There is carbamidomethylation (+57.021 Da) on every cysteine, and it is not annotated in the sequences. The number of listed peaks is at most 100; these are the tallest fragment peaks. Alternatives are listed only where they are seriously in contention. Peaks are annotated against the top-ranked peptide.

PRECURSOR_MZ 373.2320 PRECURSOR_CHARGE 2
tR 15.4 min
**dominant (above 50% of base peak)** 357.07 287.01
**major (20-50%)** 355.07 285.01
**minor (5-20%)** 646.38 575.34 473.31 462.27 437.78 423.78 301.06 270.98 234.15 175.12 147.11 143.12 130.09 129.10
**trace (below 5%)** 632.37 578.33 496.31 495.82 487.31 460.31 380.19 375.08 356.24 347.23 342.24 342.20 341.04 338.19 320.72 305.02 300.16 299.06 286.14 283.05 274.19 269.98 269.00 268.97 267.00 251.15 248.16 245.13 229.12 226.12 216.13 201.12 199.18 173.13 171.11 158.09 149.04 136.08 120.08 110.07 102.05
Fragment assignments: a2 at 143.12; y1 at 175.12; y4 at 462.27; y6 at 632.37; b2 at 171.11; y2-NH3 at 245.13; y1-NH3 at 158.09
Possible peptides:
  LGITVSR (90%)
Precursor error: +0.1 ppm | Share of listed intensity explained: 7% | Protein: Regulatory protein LuxO (luxO, O87455) | Neutral mass: 744.449 Da | Stretches of unproven order: T4-S6

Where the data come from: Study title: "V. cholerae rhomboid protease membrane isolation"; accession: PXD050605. The origin of the sample is Vibrio cholerae O1 biovar El Tor str. N16961. Cells lysed by French Press, membranes pelleted by ultracentrifugation, SDS-PAGE gel cut into 10 bands, in-gel trypsin digestion, nanoLC-MS/MS on Orbitrap Fusion Lumos, data-dependent acquisition. Sample details: strain: N16961; material: membrane fraction; fraction: gel band 10. The peptides come from proteins digested with trypsin. The peptides were measured on Orbitrap Fusion Lumos.